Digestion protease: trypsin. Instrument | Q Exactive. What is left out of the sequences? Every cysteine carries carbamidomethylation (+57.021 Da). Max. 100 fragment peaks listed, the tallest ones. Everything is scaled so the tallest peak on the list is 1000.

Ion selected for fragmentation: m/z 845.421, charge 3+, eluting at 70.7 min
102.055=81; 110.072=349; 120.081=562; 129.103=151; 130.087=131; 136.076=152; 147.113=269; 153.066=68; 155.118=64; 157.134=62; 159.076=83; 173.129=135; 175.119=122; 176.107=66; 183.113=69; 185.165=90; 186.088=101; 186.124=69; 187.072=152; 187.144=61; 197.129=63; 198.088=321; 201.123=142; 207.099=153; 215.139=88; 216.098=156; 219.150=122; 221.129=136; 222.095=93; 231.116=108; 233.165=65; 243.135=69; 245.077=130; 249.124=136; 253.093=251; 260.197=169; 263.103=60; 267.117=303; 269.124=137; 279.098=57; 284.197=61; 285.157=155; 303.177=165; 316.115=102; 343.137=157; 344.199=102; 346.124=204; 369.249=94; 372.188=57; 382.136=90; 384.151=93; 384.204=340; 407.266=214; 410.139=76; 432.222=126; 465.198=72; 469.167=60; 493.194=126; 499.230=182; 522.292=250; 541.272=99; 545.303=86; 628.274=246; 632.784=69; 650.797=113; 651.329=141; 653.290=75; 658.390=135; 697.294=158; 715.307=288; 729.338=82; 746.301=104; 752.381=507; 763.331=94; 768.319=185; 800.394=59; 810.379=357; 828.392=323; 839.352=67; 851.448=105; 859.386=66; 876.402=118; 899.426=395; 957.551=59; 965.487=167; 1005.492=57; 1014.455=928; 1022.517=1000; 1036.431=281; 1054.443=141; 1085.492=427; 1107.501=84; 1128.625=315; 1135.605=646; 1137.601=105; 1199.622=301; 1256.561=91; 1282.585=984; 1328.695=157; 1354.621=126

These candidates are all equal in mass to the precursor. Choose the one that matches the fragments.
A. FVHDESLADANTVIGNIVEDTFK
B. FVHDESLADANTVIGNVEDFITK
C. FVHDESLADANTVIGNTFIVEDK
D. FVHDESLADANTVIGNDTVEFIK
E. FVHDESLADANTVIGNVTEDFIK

E. b and y ions matched: 14 for A, 15 for B, 14 for C, 16 for D and 19 for E.

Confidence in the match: 99%
Assigned peaks: 102.06 = E immonium; 110.07 = H immonium; 120.08 = F immonium; 129.10 = y1-H2O; 130.09 = y1-NH3; 147.11 = y1; 159.08 = int(AD-CO); 173.13 = int(SL-CO); 183.11 = int(SL-H2O); 186.09 = int(AN); 187.07 = int(AD); 198.09 = int(NT-H2O); 201.12 = int(SL); 216.10 = int(NT); 219.15 = a2; 245.08 = int(DE); 253.09 = int(HD); 260.20 = y2; 263.10 = int(DF); 285.16 = int(IGN); 346.12 = int(TED); 372.19 = int(GNVT); 382.14 = int(HDE); 384.20 = b3; 407.27 = y3; 469.17 = int(HDES); 493.19 = int(TEDF); 499.23 = b4; 522.29 = y4; 628.27 = b5; 650.80 = b12^2; 651.33 = y5; 697.29 = b6-H2O; 715.31 = b6; 752.38 = y6; 800.39 = a7; 810.38 = b7-H2O; 828.39 = b7; 851.45 = y7; 899.43 = b8; 965.49 = y8; 1005.49 = y9-NH3; 1014.46 = b9; 1022.52 = y9; 1085.49 = b10; 1135.61 = y10; 1282.59 = b12-H2O
Likely also present: FTIEAGNLWLIEQR (2+), giving 175.12 = y1; 249.12 = b2; 303.18 = y2; 432.22 = y3; 545.30 = y4; 658.39 = y5; 957.55 = y7; 1128.63 = y9; 1328.70 = y11